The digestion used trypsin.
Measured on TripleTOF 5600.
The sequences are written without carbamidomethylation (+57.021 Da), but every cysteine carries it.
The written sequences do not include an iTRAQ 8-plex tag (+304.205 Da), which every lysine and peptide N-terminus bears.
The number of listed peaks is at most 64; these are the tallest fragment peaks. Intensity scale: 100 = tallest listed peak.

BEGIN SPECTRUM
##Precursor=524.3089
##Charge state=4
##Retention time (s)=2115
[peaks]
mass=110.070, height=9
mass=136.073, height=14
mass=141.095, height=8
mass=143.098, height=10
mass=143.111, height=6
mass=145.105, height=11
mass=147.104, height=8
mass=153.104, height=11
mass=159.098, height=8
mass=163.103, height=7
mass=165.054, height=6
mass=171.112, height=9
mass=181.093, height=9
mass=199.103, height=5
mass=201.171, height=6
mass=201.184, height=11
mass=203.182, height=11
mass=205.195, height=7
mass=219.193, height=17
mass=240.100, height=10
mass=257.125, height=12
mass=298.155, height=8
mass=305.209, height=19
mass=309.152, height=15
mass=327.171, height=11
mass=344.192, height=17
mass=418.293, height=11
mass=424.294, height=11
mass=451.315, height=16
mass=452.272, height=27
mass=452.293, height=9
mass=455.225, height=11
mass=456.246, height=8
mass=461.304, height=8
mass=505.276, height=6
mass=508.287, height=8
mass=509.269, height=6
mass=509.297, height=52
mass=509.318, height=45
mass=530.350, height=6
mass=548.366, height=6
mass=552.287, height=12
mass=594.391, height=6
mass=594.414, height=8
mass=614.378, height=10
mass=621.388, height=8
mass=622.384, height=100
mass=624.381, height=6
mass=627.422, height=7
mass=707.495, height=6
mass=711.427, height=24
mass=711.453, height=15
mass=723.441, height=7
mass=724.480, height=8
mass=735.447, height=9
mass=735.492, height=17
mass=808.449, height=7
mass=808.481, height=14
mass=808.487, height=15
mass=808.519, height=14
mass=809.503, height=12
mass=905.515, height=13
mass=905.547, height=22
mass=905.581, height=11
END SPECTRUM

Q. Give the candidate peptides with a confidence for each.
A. FGLLPTQQPPPKY
Certainty: confident

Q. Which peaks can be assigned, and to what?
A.
614.378: y2
711.427: y3
808.487: y4
905.547: y5
452.272: b1
509.297: b2
622.384: b3
424.294: a1
594.391: a3
455.225: int PTQQ
136.073: imm. Y
305.209: cleaved tag

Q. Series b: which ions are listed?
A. b1, b2 and b3.